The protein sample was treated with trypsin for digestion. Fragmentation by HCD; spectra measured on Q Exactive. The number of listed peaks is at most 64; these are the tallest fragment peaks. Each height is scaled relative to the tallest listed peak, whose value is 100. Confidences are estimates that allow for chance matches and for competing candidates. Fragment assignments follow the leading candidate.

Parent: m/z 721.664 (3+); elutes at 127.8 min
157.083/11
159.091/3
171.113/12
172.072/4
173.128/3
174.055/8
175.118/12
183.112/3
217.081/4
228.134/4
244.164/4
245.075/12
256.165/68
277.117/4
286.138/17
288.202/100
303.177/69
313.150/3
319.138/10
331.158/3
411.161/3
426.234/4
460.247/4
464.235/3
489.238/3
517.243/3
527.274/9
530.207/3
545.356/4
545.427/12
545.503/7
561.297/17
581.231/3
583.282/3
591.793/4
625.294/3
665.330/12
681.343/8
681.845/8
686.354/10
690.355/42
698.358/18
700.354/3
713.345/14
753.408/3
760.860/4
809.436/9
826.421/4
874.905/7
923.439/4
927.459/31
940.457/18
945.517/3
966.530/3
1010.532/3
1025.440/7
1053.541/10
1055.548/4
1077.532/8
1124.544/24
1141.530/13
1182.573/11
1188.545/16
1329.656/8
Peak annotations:
y1 +R 175.118
y2 +L 288.202
y4 +GD 460.247
y5 +T 561.297
y6 +H 698.358
y7 +Q 826.421
y8 +N 940.457
y9 +I 1053.541
y9^2 527.274
y10 +E 1182.573
y10^2 591.793
y11 +F 1329.656
y11^2 665.330
y14^2 +DNW(kyn) 874.905
y17^2 +GDE 1025.440
b2 +LG 171.113
b3 +D 286.138
b5 +ED 530.207
y8-NH3 923.439
y10-NH3^2 583.282
int. HTGD 411.161
int. NW(kyn)FE 581.231
imm. W 159.091
Shortlist:
#1 LGDEDNW(kyn)FEINQHTGDLR (probable, 85%)
Calculated mass: 2161.9665 Da
Intensity explained: 39%
Bonds covered: 15 of 17
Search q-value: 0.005